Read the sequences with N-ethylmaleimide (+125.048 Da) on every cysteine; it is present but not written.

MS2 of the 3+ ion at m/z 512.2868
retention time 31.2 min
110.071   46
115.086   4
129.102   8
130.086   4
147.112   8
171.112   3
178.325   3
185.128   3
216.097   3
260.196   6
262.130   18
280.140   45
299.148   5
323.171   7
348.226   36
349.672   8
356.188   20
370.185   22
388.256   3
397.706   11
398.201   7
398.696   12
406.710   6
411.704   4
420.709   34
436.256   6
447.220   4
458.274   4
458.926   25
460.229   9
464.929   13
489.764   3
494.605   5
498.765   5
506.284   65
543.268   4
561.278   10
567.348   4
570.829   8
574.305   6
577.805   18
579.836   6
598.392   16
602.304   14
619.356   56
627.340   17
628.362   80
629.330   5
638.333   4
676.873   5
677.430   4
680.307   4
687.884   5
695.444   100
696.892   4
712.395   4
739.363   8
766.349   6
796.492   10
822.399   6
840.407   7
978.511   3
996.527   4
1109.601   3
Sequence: AAHPPQHTPPLQLK
Confidence: near certain, 99%
Theoretical neutral mass: 1533.8416 Da
Mass error: -2.0 ppm
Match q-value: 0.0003
Precursor neutral mass: 1533.839 Da
Fragment assignments:
695.444  y6+
628.362  y11++
506.284  parent-H2O+++
619.356  y11-H2O++
110.071  immonium H
280.140  b3+
348.226  y6++
420.709  b8++
370.185  b7++
262.130  b3-H2O+
598.392  y5+
602.304  b6+
464.929  y12+++
796.492  y7+
561.278  int(PPQHT)
460.229  b9-H2O++
570.829  y10-H2O++
147.112  y1+
129.102  y1-H2O+
739.363  b7+
323.171  int(PPQ)
840.407  b8+
822.399  b8-H2O+
574.305  b11++
260.196  y2+
436.256  int(PPLQ)
579.836  y10++
687.884  y12-H2O++
629.330  b12-H2O++
130.086  y1-NH3+
696.892  y12++
638.333  b12++
411.704  b8-H2O++
458.274  y8-H2O++
115.086  a2+
388.256  y3+

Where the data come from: The study's record names Yarrowia lipolytica and Rhodotorula toruloides. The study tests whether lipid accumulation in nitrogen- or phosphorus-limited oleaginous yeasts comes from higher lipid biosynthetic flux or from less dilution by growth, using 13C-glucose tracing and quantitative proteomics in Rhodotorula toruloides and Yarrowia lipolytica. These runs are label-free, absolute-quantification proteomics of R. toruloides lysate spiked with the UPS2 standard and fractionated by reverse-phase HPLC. Sample conditions: strain: IFO0880; material: cells; method: label-free data-dependent acquisition, Orbitrap Fusion Lumos. The protease here was trypsin. The fragmentation method was HCD.